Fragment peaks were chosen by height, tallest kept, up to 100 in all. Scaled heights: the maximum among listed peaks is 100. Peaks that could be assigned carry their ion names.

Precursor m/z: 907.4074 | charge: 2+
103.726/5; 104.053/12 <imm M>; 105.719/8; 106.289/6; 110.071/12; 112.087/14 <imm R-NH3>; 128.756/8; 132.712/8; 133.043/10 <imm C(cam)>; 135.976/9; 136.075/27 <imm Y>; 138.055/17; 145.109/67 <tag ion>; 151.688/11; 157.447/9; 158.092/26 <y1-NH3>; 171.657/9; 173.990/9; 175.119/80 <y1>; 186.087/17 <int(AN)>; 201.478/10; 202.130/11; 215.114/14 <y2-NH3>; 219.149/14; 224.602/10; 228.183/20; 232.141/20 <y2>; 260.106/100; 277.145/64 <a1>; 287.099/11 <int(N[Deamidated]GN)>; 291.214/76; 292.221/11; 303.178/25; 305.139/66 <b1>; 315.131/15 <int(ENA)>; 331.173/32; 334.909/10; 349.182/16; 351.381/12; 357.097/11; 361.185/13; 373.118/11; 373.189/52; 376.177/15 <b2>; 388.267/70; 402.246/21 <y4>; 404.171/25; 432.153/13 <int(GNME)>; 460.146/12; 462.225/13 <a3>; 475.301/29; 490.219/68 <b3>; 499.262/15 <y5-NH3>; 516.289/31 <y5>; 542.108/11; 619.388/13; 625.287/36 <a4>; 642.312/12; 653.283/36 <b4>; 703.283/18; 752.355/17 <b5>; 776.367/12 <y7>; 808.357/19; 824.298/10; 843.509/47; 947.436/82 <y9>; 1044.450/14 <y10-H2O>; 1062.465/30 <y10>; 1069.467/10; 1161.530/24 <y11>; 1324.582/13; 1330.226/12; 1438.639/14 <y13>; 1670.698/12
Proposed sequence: [iTRAQ4plex]-C[Carbamidomethyl]ANYVN[Deamidated]GNMENAVGR
How sure: 98%
Formula: C70[13C]3H116N23[15N]O26S2; Calculated monoisotopic mass: 1812.8005 Da; Intensity explained: 51%; Cleavages seen: 11 of 14; Protein match: Neprilysin (Mme, Q61391); Location: 411-425; Observed mass: 1812.800 Da

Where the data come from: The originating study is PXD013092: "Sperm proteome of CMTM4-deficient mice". The analysed material came from Mus musculus. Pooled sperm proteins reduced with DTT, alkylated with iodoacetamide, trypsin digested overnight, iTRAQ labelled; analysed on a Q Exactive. Experimental condition: material: sperm; itraq mix: Cmtm4 knockout and wild type. Digestion of the proteins employed trypsin. Acquired on Q Exactive.